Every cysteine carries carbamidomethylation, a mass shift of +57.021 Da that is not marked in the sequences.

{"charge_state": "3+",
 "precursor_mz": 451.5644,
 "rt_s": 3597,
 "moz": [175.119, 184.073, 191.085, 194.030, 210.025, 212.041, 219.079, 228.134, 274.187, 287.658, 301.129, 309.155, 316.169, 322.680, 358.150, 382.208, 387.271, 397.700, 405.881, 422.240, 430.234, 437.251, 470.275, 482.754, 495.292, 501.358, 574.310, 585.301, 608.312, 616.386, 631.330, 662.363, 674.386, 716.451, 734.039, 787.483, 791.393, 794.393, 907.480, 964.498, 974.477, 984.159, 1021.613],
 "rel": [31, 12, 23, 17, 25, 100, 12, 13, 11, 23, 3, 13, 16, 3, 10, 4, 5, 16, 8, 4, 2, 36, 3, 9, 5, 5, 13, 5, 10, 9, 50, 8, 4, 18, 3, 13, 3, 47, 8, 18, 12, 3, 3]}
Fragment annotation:
* 175.119 = y1 +R
* 274.187 = y2 +V
* 437.251 = y3 +Y
* 574.310 = y4 +H
* 287.658 = y4++
* 631.330 = y5 +G
* 316.169 = y5++
* 794.393 = y6 +Y
* 397.700 = y6++
* 907.480 = y7 +L
* 964.498 = y8 +G
* 482.754 = y8++
* 219.079 = b2 +M[Oxidation]A
* 382.208 = b5-CH4SO
* 495.292 = b6-CH4SO
* 191.085 = a2
* 430.234 = precursor-CH4SO+++
* 228.134 = int GLG
* 301.129 = int HY
* 358.150 = int YGH
Candidate: M[Oxidation]AGLGLYGHYVR
Conf.: 99%
Modifications: oxidation on M1
Monoisotopic mass: 1351.6707 Da
Share of listed intensity explained: 55%
Measured neutral mass: 1351.671 Da
Order taken from the database: M1-A2, G3-L4

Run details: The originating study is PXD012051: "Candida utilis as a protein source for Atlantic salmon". The sample originates from Salmo salar. Conditions of this sample: material: blood plasma. Cleavage enzyme: trypsin. The mass spectrometer used for acquisition was Q Exactive.